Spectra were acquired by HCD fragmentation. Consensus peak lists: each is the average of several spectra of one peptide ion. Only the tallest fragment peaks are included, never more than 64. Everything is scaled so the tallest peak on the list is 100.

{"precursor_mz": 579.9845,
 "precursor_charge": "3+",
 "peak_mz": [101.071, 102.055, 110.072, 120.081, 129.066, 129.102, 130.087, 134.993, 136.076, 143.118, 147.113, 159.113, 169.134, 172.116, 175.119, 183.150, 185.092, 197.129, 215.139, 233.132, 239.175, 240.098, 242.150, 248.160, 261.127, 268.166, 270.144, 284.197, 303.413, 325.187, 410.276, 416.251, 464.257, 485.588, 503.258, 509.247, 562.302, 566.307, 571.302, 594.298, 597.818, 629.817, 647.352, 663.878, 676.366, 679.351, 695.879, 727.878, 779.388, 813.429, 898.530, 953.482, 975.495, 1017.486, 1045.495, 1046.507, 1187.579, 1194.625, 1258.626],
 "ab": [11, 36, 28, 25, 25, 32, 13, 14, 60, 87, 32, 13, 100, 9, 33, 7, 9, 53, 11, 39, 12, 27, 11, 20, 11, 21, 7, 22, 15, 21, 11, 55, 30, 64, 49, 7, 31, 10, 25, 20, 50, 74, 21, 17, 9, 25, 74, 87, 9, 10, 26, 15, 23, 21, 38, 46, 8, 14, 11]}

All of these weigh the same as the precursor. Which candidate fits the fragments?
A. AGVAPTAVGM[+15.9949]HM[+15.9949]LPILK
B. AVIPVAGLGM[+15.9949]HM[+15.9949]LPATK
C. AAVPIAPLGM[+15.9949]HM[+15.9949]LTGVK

Answer: B
Matching b and y ions: 2 for A, 13 for B and 3 for C.

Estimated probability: 99%
Fragment matches: 110.072 [immonium H] | 129.102 [y1-H2O] | 130.087 [y1-NH3] | 143.118 [a2] | 147.113 [y1] | 242.150 [AGL internal] | 248.160 [y2] | 268.166 [PVA internal] | 270.144 [PAT internal] | 284.197 [b3] | 325.187 [PVAG internal] | 416.251 [y4] | 485.588 [y14^3+] | 509.247 [y9^2+] | 562.302 [y11-CH4SO^2+] | 594.298 [y11^2+] | 597.818 [y12-CH4SO^2+] | 629.817 [y12^2+] | 647.352 [y13-CH4SO^2+] | 676.366 [y6] | 679.351 [y13^2+] | 695.879 [y14-CH4SO^2+] | 727.878 [y14^2+] | 813.429 [y7] | 953.482 [y9-CH4SO] | 1017.486 [y9] | 1194.625 [y12-CH4SO] | 1258.626 [y12]